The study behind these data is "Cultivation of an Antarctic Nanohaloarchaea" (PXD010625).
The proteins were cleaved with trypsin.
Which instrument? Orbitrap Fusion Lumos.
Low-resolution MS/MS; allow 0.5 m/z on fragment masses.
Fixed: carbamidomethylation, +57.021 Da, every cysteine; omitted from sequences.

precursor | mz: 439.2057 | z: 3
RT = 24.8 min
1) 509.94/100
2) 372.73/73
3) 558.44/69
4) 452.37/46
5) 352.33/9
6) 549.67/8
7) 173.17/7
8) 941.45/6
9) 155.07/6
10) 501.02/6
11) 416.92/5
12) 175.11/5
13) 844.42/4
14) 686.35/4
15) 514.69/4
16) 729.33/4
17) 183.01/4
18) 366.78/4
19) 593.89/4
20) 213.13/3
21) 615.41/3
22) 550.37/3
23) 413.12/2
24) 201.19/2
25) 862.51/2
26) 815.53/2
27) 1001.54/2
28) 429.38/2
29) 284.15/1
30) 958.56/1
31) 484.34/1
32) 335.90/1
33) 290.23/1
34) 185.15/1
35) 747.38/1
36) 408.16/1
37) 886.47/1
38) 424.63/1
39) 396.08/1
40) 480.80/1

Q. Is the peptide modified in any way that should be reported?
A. No, there is none to report.

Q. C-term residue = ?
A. That is arginine (R).

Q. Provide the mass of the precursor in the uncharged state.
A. The calculation (m/z − 1.00728) × 3 returns 1314.595 Da.

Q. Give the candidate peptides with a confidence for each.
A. EAPDAEAWRDR, 99%

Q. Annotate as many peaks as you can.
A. 175.11 y1 | 352.33 y5++ | 416.92 y6++ | 452.37 y7++ | 509.94 y8++ | 558.44 y9++ | 372.73 y9+++ | 593.89 y10++ | 615.41 y4-NH3 | 686.35 y5-NH3 | 183.01 b2-H2O | 173.17 a2

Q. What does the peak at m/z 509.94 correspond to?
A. Peak at m/z 509.94, assigned y8++: the last 8 residues (DAEAWRDR), charge 2+.

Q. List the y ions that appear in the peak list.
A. y1, y5, y6, y7, y8, y9 and y10.

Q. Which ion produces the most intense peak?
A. m/z 509.94 is y8++: the last 8 residues (DAEAWRDR), charge 2+.